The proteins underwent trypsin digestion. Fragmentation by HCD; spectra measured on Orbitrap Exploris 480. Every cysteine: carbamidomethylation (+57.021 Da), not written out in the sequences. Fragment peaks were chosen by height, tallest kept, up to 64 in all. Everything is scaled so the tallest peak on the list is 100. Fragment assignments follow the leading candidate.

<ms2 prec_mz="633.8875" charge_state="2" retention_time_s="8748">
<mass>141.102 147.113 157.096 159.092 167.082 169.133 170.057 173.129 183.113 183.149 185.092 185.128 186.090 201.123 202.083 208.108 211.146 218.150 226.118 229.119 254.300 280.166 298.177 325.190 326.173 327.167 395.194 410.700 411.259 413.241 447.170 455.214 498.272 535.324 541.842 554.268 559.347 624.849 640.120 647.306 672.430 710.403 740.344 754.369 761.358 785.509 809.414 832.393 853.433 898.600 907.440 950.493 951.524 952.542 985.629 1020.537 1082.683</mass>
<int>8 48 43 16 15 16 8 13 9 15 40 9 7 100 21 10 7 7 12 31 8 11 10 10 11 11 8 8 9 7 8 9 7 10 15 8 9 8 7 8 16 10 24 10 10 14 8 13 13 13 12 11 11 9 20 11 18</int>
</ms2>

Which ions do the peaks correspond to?
147.113,y1
559.347,y5
672.430,y6
785.509,y7
898.600,y8
985.629,y9
1082.683,y10
541.842,y10++
185.092,b2
167.082,b2-H2O
157.096,a2
280.166,internal PSL-H2O
298.177,internal PSL
411.259,internal PSLL
413.241,internal LIAD

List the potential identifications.
PSPSLLIADLLK
Confidence in the match: 0.99

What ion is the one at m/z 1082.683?
The ion y10 accounts for m/z 1082.683: the last 10 residues (PSLLIADLLK), charge 1+.

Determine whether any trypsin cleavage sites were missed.
None.

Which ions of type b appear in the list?
b2.